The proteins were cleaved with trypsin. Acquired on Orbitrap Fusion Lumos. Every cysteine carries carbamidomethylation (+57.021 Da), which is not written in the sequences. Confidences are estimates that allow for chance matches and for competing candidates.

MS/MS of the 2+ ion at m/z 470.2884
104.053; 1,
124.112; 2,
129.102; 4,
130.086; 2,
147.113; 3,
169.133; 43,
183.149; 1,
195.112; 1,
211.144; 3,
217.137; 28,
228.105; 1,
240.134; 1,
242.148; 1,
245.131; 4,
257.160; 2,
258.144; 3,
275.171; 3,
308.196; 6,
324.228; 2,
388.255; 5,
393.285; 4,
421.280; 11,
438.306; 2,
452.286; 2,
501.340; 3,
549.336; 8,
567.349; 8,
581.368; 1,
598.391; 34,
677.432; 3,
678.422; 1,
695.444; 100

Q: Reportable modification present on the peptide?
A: No, none.

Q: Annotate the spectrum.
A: 147.113: y1, 275.171: y2, 388.255: y3, 501.340: y4, 598.391: y5, 695.444: y6, 245.131: b2, 129.102: y1-H2O, 130.086: y1-NH3, 257.160: y2-H2O, 258.144: y2-NH3, 581.368: y5-NH3, 678.422: y6-NH3, 217.137: a2, 183.149: int PL-CO, 195.112: int PP, 211.144: int PL, 242.148: int IQ, 308.196: int PPL, 324.228: int PLI, 421.280: int PPLI, 452.286: int PLIQ, 549.336: int PPLIQ, 104.053: Imm-M

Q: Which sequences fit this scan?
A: LMPPLIQK
How sure: near certain, 99%

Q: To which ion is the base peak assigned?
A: m/z 695.444 is identified as y6, representing the last 6 residues (PPLIQK), charge 1+.

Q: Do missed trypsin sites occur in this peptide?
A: Zero.

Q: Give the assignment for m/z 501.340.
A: m/z 501.340 is due to y4, that is, the last 4 residues (LIQK), charge 1+.